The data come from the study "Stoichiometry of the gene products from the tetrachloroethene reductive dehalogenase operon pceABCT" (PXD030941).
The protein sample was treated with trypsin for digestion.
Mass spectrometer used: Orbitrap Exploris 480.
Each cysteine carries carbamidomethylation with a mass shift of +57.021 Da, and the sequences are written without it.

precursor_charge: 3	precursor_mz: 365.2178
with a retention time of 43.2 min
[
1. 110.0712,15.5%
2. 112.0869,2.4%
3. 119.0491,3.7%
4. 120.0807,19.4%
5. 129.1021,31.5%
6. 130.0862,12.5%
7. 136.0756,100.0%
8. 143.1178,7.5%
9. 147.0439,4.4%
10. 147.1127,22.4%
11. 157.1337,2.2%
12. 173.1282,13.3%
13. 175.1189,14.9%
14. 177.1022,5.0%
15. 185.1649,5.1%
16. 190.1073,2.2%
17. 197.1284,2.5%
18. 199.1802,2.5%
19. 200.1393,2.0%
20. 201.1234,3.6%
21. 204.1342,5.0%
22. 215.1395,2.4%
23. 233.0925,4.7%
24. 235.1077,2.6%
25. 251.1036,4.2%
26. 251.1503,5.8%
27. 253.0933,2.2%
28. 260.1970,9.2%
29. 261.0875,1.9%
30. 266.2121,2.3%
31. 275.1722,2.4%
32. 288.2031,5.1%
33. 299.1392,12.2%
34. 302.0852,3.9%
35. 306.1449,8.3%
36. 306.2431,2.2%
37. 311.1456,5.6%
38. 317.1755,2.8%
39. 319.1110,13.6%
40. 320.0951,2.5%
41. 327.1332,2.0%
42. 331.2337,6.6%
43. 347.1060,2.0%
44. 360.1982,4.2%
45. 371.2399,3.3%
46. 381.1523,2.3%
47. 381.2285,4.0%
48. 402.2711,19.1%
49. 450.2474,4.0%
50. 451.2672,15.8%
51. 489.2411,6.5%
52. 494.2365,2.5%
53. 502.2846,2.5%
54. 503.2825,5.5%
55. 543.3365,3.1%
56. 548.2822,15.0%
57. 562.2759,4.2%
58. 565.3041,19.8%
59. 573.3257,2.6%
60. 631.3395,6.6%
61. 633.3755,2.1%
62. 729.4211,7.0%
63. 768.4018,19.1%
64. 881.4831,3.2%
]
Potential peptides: {"VILHDQIAGK": "very high, 98%"}
Calculated monoisotopic mass: 1092.6291 Da
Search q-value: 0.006
Observed mass: 1092.632 Da
Peak annotations:
110.0712 imm. H
129.1021 y1-H2O
130.0862 y1-NH3
147.1127 y1
185.1649 a2
204.1342 y2
275.1722 y3
631.3395 y6
768.4018 y7
881.4831 y8